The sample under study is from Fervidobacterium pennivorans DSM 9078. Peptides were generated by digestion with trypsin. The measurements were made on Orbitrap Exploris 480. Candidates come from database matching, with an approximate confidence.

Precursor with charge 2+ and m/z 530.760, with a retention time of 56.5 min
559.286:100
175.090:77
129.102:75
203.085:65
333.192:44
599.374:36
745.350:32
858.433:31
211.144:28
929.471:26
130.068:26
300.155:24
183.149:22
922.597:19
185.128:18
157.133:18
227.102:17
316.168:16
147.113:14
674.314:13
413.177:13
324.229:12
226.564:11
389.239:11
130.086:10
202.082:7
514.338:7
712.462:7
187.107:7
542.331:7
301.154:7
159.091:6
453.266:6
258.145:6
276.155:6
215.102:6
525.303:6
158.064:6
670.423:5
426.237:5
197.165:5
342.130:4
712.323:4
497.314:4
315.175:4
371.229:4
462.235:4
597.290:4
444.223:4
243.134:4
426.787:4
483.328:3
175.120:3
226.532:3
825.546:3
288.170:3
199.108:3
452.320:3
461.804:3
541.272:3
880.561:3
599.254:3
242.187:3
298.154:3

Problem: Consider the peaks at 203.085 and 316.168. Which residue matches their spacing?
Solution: The difference is 113.083, which corresponds to leucine or isoleucine (L/I), residue mass 113.084.

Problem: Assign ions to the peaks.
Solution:
- y1 +K, 147.11
- y2 +W, 333.19
- y3 +E, 462.24
- y4 +P, 559.29
- y5 +D, 674.31
- y6 +A, 745.35
- y7 +L, 858.43
- y8 +A, 929.47
- b2 +MA, 203.09
- b3 +L, 316.17
- y1-H2O, 129.10
- y1-NH3, 130.09
- y3-H2O, 444.22
- y4-H2O, 541.27
- b3-H2O, 298.15
- a2, 175.09
- a3, 288.17
- int. AL-CO, 157.13
- int. AL, 185.13
- int. PE-CO, 199.11
- int. PE, 227.10
- int. LAD, 300.16
- int. DPE, 342.13
- immonium W, 159.09

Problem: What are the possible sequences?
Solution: MALADPEWK, 0.99